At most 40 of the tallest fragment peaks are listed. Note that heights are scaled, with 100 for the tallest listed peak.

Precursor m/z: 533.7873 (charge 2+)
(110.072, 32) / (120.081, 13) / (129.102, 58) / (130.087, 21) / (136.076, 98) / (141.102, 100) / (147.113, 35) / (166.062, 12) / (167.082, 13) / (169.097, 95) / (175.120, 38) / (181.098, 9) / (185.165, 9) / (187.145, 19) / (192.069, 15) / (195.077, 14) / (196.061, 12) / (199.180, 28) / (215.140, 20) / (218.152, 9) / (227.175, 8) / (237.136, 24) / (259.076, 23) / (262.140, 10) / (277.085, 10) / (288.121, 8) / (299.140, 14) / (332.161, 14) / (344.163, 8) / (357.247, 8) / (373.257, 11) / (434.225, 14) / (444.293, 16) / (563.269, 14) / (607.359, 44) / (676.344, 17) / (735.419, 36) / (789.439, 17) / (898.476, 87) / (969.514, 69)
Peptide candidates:
1. PAYQYAVVR (99%)
PTMs: none
Monoisotopic mass: 1065.5607 Da
Precursor mass error: -0.6 ppm
Cleavages seen: 7 of 8
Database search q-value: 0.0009
Protein match: Glucose-6-phosphate isomerase (pgi, P80860)
Location: 249-257
Taxon: Bacillus subtilis
Neutral mass: 1065.560 Da
Cleavage: one end was not made by the enzyme
Stretches of unproven order: none
Annotated peaks:
175.120  y1
373.257  y3
444.293  y4
607.359  y5
735.419  y6
898.476  y7
969.514  y8
169.097  b2
332.161  b3
141.102  a2
136.076  Y immonium

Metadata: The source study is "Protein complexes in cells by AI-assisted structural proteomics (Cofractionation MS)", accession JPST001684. Species: Bacillus subtilis subsp. subtilis str. 168. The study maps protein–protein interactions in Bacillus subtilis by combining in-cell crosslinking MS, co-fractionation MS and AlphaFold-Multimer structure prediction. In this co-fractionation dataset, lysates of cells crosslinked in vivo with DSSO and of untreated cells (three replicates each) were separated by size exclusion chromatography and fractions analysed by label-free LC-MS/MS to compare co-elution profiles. Proteins were proteolysed with trypsin. The spectra were recorded on Q Exactive.